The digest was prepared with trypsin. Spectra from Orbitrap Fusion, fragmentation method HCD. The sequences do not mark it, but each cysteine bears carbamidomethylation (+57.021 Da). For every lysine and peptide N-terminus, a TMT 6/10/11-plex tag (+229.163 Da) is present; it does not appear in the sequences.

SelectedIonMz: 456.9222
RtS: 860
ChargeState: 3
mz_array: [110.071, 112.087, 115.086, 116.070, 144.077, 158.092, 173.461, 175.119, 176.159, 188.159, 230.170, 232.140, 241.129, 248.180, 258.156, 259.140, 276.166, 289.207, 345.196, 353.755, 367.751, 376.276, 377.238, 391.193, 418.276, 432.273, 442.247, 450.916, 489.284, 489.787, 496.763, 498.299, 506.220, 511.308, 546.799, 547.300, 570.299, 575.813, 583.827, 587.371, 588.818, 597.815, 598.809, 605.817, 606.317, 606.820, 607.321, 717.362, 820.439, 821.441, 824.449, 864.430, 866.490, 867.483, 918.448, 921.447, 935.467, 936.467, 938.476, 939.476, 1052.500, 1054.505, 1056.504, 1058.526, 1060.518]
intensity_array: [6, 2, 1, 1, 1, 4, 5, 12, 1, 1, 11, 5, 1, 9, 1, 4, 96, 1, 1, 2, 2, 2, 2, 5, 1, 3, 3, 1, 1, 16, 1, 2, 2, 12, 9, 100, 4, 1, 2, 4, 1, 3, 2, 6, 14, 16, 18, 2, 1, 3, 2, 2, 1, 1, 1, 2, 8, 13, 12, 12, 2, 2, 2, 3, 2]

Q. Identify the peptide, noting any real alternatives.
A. FKEDDTR
P(correct): 99%

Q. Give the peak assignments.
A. y1 (175.119) | y2 (276.166) | y3 (391.193) | y4 (506.220) | y6++ (496.763) | b1 (377.238) | b2++ (367.751) | b3++ (432.273) | b4++ (489.787) | b5++ (547.300) | y1-NH3 (158.092) | y2-H2O (258.156) | y2-NH3 (259.140) | b6-H2O++ (588.818) | precursor-H2O+++ (450.916) | int KEDD (717.362) | R-NH3 immonium (112.087) | whole tag (230.170)

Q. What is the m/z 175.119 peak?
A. m/z 175.119 is y1: the last residue (R), charge 1+.

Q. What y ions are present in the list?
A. y1, y2, y3, y4 and y6.

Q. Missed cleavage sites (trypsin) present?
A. Missed cleavage count: 1; located after K2.

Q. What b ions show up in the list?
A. b1, b2, b3, b4 and b5.